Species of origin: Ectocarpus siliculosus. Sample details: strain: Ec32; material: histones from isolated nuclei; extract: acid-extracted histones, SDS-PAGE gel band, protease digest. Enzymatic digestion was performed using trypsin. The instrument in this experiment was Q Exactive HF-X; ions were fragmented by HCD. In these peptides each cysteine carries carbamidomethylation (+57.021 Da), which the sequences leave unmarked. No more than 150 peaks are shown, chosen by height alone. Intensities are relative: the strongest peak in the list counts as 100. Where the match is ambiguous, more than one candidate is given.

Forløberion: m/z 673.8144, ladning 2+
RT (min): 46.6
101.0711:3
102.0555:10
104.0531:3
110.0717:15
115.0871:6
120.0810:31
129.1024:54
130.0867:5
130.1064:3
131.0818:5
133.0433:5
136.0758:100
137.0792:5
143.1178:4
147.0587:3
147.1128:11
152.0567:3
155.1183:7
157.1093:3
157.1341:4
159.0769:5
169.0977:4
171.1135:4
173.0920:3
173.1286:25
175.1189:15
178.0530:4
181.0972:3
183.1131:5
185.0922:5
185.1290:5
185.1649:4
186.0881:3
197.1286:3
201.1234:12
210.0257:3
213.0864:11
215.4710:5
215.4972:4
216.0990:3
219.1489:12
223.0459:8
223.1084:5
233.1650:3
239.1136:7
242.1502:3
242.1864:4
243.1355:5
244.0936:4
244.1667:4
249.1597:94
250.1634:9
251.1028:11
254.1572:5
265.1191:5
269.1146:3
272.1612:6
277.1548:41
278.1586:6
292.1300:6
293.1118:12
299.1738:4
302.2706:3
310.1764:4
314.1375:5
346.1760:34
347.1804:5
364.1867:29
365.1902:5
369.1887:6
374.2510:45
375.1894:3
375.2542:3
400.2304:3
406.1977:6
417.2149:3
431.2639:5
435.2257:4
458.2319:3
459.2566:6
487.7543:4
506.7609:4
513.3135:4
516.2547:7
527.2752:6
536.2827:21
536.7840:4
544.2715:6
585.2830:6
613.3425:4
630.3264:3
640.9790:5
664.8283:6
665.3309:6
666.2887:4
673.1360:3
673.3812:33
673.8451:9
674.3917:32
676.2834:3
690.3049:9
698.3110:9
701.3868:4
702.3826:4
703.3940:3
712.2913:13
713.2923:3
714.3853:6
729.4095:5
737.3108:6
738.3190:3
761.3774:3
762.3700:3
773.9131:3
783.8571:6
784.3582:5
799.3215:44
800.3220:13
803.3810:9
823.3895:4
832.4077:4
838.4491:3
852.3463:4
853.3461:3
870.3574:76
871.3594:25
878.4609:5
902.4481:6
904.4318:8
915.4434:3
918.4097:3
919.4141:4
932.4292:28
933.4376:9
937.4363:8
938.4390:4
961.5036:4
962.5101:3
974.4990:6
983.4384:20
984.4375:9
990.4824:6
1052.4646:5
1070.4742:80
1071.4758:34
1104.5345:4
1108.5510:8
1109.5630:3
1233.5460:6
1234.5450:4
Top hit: LYSIASSRYGDD [0.99]
Elemental formula: C58H87N15O22; Mass error: -0.6 ppm; Cleavages seen: 6 of 11; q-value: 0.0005; Source protein: ferredoxin--NADP(+) reductase (Esi_0112_0005, D8LCX8); Protein positions: 160-171; Measured neutral mass: 1345.614 Da; Residues the ladder does not order: S7-D12
Ions assigned: 136.0758 immonium Y | 249.1597 a2+ | 1070.4742 y10+ | 870.3574 y8+ | 799.3215 y7+ | 277.1548 b2+ | 346.1760 b3-H2O+ | 1071.4758 y10+ 13C | 364.1867 b3+ | 871.3594 y8+ 13C | 173.1286 SI-CO internal | 983.4384 y9+ | 800.3220 y7+ 13C | 712.2913 y6+ | 201.1234 SI internal | 251.1028 YS internal | 984.4375 y9+ 13C | 250.1634 a2+ 13C | 1233.5460 y11+ | 272.1612 SIA internal | 278.1586 b2+ 13C | 459.2566 b4-H2O+ | 137.0792 immonium Y 13C | 183.1131 SI-H2O internal | 159.0769 AS internal | 347.1804 b3-H2O+ 13C | 365.1902 b3+ 13C | 185.1290 IA internal | 1052.4646 y10-H2O+ | 131.0818 AS-CO internal | 223.1084 YS-CO internal | 1234.5450 y11+ 13C | 435.2257 YSIA internal | 852.3463 y8-H2O+ | 157.1341 IA-CO internal | 713.2923 y6+ 13C | 853.3461 y8-H2O+ 13C